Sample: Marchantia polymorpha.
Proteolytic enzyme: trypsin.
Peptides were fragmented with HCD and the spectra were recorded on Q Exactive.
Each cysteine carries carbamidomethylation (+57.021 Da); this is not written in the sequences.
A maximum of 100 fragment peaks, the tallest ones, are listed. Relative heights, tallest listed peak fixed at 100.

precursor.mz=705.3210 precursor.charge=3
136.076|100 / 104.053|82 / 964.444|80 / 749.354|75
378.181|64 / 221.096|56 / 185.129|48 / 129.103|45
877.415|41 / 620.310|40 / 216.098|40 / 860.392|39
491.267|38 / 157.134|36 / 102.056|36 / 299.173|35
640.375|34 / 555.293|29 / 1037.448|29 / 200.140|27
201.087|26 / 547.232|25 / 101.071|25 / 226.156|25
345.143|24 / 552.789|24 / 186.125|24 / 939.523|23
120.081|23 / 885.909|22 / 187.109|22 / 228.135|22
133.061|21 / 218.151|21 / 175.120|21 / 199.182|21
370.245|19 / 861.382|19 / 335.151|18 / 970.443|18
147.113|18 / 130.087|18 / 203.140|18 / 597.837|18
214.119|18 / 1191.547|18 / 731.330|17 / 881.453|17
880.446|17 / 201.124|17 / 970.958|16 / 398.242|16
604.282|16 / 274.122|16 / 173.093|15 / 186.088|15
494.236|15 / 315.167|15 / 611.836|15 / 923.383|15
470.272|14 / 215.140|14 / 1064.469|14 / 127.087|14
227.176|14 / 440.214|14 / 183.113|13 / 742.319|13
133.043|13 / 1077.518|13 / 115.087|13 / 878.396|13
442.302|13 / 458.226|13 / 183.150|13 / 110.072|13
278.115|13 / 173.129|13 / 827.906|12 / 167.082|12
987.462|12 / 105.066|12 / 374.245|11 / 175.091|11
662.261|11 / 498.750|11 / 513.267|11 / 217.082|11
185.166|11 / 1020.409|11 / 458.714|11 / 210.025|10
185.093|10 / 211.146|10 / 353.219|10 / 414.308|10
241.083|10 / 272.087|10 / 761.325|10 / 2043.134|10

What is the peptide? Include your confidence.
IANVDCSYNLSQEELCAK
Conf.: 99%

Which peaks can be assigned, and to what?
101.071: Q immonium, 102.056: E immonium, 129.103: y1-H2O, 130.087: y1-NH3, 133.043: C(cam) immonium, 136.076: Y immonium, 147.113: y1, 157.134: a2, 185.129: b2, 200.140: y2-H2O, 201.124: y2-NH3, 218.151: y2, 299.173: b3, 315.167: int(NLS), 345.143: int(SQE), 370.245: a4, 378.181: y3, 398.242: b4, 458.226: int(LSQE), 491.267: y4, 513.267: b5, 620.310: y5, 742.319: b7-H2O, 749.354: y6, 860.392: y7-NH3, 877.415: y7, 964.444: y8, 1020.409: b9-NH3, 1037.448: b9